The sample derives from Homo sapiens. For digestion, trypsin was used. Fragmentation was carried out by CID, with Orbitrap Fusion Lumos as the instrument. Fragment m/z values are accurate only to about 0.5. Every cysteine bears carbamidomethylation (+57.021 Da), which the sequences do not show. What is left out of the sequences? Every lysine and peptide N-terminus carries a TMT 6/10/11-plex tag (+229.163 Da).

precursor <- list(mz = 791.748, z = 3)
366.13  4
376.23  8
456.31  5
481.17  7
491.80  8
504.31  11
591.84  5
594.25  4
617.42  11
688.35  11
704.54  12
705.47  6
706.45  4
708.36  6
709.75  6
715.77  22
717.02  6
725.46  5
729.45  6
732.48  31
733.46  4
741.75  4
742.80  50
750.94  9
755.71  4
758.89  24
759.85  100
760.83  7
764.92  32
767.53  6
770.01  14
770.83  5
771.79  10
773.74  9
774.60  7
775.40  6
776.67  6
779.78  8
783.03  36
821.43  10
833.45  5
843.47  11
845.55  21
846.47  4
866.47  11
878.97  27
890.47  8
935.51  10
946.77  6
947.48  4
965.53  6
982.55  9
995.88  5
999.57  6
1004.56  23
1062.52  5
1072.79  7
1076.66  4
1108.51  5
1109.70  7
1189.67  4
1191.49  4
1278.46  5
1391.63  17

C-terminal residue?
K, lysine.

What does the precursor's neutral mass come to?
2372.222 Da, calculated as (m/z − 1.00728) × 3.

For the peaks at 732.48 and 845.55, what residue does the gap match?
The separation is 113.07, consistent with leucine or isoleucine (L/I) at residue mass 113.08.

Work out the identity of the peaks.
mz,ion
376.23,y1 +K
504.31,y2 +Q
617.42,y3 +I
732.48,y4 +D
845.55,y5 +L
982.55,y6 +H
491.80,y6(2+)
591.84,y8(2+) +SL
843.47,y13(2+)
688.35,b5
1062.52,b9
1191.49,b10 +E
1278.46,b11 +S
1391.63,b12 +L
821.43,b14(2+) +HL
878.97,b15(2+) +D
935.51,b16(2+) +I
999.57,b17(2+) +Q
965.53,y6-NH3
733.46,y4 isotope

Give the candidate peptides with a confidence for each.
SGQADGTSEESLHLDIQK (confidence 0.99)

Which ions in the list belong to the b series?
b5, b9, b10, b11, b12, b14, b15, b16 and b17.